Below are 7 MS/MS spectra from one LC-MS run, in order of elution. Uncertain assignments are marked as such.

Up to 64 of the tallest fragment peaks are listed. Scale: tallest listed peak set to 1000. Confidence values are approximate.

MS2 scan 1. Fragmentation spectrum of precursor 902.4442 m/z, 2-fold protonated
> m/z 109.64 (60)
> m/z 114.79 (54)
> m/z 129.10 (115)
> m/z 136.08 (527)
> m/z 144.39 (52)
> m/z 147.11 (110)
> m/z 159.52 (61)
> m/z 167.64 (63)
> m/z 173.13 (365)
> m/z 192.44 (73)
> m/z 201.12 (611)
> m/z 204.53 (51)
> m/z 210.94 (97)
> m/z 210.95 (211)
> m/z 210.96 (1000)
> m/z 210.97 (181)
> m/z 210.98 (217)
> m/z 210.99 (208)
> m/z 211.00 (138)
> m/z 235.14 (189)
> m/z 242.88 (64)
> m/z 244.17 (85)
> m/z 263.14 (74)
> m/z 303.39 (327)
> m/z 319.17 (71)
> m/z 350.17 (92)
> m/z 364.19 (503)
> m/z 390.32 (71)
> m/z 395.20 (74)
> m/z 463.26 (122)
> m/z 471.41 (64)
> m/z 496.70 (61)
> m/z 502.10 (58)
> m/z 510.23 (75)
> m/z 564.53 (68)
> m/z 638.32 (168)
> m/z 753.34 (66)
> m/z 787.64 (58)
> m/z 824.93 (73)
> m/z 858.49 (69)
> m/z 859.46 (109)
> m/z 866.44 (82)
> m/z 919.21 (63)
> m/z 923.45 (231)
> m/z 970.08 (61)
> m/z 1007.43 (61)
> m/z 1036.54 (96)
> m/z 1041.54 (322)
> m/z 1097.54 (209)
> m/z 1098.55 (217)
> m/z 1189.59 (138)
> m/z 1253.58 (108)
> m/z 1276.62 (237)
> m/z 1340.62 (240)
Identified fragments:
m/z 129.10: y1-H2O
m/z 136.08: imm(Y)
m/z 147.11: y1
m/z 173.13: a2
m/z 201.12: b2
m/z 235.14: VY-CO internal
m/z 263.14: VY internal
m/z 350.17: YVS internal
m/z 364.19: b3
m/z 395.20: y3
m/z 463.26: b4
m/z 510.23: y4
m/z 638.32: y5
m/z 859.46: y8-CH4SO
m/z 866.44: y7
m/z 923.45: y8
m/z 1036.54: y9
m/z 1189.59: y11-CH4SO
m/z 1253.58: y11
m/z 1276.62: b12-NH3
m/z 1340.62: y12
Call: TVYVSGC[Carbamidomethyl]LGLDKDTM[Oxidation]K at M+1
Confidence in the match: firm
Backbone bonds with an ion: 11 of 15; Protein match: RutC family protein UK114 (UK114, Q9V3W0); Neutral mass: 1802.874 Da (M+1 peak)

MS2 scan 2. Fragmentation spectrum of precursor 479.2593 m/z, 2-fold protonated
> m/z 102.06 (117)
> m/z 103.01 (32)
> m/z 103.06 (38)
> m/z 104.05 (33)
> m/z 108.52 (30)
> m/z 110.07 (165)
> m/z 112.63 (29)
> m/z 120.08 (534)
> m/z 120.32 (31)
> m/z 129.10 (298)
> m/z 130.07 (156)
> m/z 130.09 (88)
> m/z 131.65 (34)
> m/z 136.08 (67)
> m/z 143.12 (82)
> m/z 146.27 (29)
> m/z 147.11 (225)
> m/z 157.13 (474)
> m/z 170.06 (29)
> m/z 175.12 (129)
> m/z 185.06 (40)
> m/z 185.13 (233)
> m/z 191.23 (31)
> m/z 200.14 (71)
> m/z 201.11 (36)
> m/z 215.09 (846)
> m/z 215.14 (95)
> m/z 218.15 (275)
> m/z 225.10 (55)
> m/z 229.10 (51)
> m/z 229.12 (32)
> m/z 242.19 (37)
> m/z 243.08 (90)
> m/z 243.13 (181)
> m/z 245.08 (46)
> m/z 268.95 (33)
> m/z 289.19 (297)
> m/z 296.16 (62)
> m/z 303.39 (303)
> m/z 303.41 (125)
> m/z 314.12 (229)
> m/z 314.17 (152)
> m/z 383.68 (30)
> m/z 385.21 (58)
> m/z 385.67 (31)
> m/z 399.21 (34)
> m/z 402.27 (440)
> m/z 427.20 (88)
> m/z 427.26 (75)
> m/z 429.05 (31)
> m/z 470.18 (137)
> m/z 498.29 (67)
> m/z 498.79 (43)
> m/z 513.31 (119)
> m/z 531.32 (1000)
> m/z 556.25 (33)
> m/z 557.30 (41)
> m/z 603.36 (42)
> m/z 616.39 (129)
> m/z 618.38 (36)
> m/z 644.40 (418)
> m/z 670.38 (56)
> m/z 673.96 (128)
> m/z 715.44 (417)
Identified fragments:
m/z 102.06: imm(E)
m/z 129.10: y1-H2O
m/z 130.09: y1-NH3
m/z 147.11: y1
m/z 157.13: AL-CO internal
m/z 185.13: AL internal
m/z 200.14: y2-H2O
m/z 215.09: a2
m/z 215.14: LE-CO internal
m/z 218.15: y2
m/z 243.08: b2
m/z 243.13: LE internal
m/z 289.19: y3
m/z 296.16: ALE-H2O internal
m/z 314.12: b3
m/z 314.17: ALE internal
m/z 385.21: ELAA internal
m/z 399.21: a4
m/z 402.27: y4
m/z 427.20: b4
m/z 427.26: ALEL internal
m/z 513.31: y5-H2O
m/z 531.32: y5
m/z 556.25: b5
m/z 644.40: y6
m/z 715.44: y7
Call: C[Pyro-carbamidomethyl]VALELAAK
Confidence in the match: fair
Neutral mass: 956.504 Da

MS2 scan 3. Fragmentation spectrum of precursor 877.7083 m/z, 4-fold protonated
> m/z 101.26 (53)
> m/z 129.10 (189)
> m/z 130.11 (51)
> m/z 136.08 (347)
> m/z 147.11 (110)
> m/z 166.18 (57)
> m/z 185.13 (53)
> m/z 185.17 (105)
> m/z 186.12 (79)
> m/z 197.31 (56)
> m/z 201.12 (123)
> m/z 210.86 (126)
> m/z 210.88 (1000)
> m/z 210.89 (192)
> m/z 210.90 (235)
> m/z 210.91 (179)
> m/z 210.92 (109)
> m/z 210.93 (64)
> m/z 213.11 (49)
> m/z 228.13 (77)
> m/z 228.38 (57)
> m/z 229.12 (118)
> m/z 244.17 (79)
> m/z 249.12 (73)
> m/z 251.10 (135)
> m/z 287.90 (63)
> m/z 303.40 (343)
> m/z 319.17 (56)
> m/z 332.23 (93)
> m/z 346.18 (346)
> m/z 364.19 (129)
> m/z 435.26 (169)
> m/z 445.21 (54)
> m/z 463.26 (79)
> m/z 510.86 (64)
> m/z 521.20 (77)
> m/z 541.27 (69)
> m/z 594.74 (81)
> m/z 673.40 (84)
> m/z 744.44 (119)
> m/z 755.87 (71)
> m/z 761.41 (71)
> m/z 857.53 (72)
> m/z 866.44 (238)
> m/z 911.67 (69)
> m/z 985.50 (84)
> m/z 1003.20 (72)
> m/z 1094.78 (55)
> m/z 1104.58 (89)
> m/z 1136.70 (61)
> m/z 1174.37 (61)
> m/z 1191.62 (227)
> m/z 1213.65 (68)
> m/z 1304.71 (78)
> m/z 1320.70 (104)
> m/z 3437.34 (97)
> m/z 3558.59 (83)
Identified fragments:
m/z 129.10: y1-H2O
m/z 136.08: imm(Y)
m/z 147.11: y1
m/z 251.10: b2
m/z 332.23: y3
m/z 346.18: b3-H2O
m/z 364.19: b3
m/z 435.26: a4
m/z 463.26: b4
m/z 541.27: PDGTGL internal
m/z 673.40: y6
m/z 744.44: y7
m/z 857.53: y8
m/z 866.44: y17^2
m/z 985.50: b18-NH3^2
m/z 1104.58: y10
m/z 1191.62: y11
m/z 1304.71: y12
Call: YSLVVENGKVTELNVEPDGTGLSC[Carbamidomethyl]SLANNIGKK at M+2
Confidence in the match: fair
Close rivals: YSLVVEN[Deamidated]GKVTELNVEPDGTGLSC[Carbamidomethyl]SLANNIGKK at M+1 (speculative)
Protein match: Peroxiredoxin-5 (Prx5, Q960M4); Neutral mass: 3506.804 Da (M+2 peak)

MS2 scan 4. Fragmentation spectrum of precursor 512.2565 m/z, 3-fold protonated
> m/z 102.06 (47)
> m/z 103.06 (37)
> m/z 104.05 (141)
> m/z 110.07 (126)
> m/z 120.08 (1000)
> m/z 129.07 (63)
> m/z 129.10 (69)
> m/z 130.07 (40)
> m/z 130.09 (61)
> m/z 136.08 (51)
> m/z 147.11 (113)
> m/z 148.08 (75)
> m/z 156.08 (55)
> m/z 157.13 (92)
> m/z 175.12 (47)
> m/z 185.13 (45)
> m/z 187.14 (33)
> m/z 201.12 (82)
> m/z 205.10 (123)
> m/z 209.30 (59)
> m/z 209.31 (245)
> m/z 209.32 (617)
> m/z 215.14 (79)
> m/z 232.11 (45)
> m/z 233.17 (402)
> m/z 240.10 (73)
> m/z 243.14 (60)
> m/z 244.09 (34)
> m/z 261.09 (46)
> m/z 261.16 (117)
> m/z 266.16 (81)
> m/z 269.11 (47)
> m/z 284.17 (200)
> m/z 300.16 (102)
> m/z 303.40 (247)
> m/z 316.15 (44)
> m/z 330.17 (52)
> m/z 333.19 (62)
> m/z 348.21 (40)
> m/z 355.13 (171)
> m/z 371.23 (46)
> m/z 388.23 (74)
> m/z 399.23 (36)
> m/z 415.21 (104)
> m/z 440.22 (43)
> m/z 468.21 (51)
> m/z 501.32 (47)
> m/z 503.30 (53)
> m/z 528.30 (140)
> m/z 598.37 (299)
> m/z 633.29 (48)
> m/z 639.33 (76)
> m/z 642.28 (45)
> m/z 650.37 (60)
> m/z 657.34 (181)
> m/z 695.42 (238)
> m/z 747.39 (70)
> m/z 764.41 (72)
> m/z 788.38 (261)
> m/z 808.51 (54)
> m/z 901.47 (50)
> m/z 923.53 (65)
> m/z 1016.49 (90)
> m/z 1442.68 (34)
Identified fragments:
m/z 102.06: imm(E)
m/z 104.05: imm(M)
m/z 110.07: imm(H)
m/z 120.08: imm(F)
m/z 129.10: y1-H2O
m/z 130.09: y1-NH3
m/z 147.11: y1
m/z 215.14: LE-CO internal
m/z 233.17: a2
m/z 243.14: LE internal
m/z 244.09: QD internal
m/z 261.09: ME internal
m/z 261.16: b2
m/z 266.16: y2-H2O
m/z 269.11: MH internal
m/z 284.17: y2
m/z 415.21: y3
m/z 528.30: y4
m/z 633.29: b5
m/z 639.33: y5-H2O
m/z 657.34: y5
m/z 788.38: y6
m/z 901.47: y7
m/z 1016.49: y8
Call: FLEQDIMELMHK at M+1
Confidence in the match: firm
Backbone bonds with an ion: 9 of 11; Protein match: carboxylesterase (clt, Q9W2F4); Neutral mass: 1533.748 Da (M+1 peak)

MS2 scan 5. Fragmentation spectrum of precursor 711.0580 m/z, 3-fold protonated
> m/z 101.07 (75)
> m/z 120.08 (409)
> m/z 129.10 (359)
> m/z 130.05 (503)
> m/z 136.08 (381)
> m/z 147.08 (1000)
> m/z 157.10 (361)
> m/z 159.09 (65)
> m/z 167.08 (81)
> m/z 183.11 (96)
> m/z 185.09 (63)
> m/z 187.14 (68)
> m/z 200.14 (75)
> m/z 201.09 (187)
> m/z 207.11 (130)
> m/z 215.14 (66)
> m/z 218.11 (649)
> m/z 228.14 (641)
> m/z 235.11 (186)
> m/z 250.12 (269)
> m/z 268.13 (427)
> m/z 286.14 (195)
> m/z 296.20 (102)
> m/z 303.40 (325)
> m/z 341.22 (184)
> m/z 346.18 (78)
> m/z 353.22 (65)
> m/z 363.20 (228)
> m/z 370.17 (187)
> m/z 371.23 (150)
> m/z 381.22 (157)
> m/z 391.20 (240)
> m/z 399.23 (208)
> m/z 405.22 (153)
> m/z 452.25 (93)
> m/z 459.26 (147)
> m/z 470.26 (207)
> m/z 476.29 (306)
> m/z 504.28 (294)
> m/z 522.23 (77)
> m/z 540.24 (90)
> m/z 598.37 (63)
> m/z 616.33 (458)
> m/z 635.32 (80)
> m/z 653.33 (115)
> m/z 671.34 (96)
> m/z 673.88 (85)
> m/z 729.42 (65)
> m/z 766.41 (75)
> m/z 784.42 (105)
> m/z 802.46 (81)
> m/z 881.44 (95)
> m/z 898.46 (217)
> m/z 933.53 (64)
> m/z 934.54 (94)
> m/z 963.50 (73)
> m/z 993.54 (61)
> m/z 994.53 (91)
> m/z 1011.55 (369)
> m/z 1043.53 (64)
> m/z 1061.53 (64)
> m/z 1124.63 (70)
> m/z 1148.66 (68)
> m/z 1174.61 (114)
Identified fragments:
m/z 101.07: imm(Q)
m/z 129.10: a2
m/z 130.05: y1-NH3
m/z 136.08: imm(Y)
m/z 147.08: y1
m/z 157.10: b2
m/z 167.08: PS-H2O internal
m/z 185.09: PS internal
m/z 187.14: TL-CO internal
m/z 200.14: a3
m/z 201.09: y2-NH3
m/z 207.11: AY-CO internal
m/z 215.14: TL internal
m/z 218.11: y2
m/z 228.14: b3
m/z 235.11: AY internal
m/z 268.13: PST-H2O internal
m/z 286.14: PST internal
m/z 341.22: LLN internal
m/z 363.20: a4
m/z 370.17: PSGQ internal
m/z 391.20: b4
m/z 399.23: LPST internal
m/z 470.26: PSTIA internal
m/z 476.29: a5
m/z 504.28: b5
m/z 616.33: y6
m/z 729.42: y7
m/z 1043.53: b11-H2O
m/z 1061.53: b11
m/z 1174.61: b12
Call: GVAYLPSGQSTLLNLPSTIAQ at M+1
Confidence in the match: firm
Backbone bonds with an ion: 10 of 20; Protein match: Prohibitin 1 (Phb1, P24156); Neutral mass: 2130.152 Da (M+1 peak)

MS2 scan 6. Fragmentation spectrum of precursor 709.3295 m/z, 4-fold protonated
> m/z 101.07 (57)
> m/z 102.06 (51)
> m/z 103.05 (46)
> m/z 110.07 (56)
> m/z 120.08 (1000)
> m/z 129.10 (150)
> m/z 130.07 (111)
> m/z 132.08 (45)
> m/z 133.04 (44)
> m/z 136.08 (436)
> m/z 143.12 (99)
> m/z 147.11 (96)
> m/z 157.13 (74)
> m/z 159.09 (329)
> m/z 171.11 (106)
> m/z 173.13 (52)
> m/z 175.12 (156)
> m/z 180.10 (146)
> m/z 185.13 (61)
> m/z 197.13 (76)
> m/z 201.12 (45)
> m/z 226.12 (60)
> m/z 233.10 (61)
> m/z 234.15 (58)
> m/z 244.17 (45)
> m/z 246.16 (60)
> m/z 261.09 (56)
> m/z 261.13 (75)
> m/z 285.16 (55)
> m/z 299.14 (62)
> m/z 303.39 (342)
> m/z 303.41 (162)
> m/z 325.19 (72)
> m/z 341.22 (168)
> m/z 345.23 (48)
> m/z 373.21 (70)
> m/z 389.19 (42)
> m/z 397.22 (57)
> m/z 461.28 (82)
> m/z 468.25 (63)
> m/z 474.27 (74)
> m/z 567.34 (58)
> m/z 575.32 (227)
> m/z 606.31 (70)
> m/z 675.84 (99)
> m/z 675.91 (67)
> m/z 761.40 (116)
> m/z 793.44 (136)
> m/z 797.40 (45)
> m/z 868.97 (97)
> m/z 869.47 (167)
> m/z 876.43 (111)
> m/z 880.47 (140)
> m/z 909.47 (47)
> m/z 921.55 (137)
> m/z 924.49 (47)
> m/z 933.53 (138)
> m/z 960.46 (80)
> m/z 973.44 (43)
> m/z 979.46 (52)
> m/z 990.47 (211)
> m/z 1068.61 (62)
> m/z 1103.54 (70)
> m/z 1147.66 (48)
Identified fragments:
m/z 101.07: imm(Q)
m/z 102.06: a1
m/z 120.08: imm(F)
m/z 133.04: imm(C(cam))
m/z 136.08: imm(Y)
m/z 143.12: VA-CO internal
m/z 159.09: imm(W)
m/z 171.11: VA internal
m/z 175.12: y1
m/z 233.10: a2
m/z 246.16: y2
m/z 261.09: b2
m/z 345.23: y3
m/z 474.27: y4
m/z 575.32: y5
m/z 761.40: y6
m/z 876.43: y7
m/z 973.44: y8-NH3
m/z 990.47: y8
Call: EMVGNTYSQC[Carbamidomethyl]IQGNFLNDWTEVAR at M+2
Confidence in the match: good
Backbone bonds with an ion: 9 of 23; Protein match: Probable enoyl-CoA hydratase, mitochondrial (Echs1, Q7JR58); Neutral mass: 2833.289 Da (M+2 peak)

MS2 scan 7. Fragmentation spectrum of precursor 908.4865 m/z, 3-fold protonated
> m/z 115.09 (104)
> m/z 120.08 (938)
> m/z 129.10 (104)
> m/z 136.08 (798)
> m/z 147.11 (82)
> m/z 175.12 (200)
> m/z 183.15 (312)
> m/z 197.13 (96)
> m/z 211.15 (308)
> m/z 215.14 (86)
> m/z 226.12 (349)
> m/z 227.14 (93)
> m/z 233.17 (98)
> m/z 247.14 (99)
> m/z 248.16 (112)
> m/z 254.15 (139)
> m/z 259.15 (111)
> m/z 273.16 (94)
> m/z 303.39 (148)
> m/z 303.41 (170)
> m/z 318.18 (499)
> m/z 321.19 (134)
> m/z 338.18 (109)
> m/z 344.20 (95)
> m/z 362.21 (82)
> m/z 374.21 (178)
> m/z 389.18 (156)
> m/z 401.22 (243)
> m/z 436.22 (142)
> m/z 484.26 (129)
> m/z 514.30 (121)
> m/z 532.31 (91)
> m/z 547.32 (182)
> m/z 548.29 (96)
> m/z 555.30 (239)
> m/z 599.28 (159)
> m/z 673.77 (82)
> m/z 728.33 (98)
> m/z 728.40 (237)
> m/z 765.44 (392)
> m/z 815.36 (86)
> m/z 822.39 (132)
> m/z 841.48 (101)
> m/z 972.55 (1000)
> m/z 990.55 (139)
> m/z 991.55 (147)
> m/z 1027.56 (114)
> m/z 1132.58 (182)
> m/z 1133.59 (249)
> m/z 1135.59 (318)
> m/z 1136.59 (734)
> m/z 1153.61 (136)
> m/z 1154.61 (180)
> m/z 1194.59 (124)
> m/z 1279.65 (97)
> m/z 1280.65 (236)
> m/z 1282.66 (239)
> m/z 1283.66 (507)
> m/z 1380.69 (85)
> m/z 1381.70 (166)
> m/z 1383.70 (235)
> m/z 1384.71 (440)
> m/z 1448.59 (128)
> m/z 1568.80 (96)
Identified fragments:
m/z 120.08: imm(F)
m/z 129.10: a2
m/z 175.12: y1
m/z 259.15: y4^2
m/z 728.40: b15-NH3^2
m/z 1027.56: y18^2
m/z 1132.58: y20-NH3^2
m/z 1135.59: y9
m/z 1136.59: y9+i
m/z 1283.66: y23^2
Call: VGNGNNLRPPPGTVVDLVFC[Carbamidomethyl]VRDAR at M+1
Confidence in the match: tentative
Neutral mass: 2722.438 Da (M+1 peak)

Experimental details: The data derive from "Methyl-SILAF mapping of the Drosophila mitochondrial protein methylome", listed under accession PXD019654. The sample was obtained from Drosophila melanogaster. Enzyme: trypsin. Fragmentation used: HCD.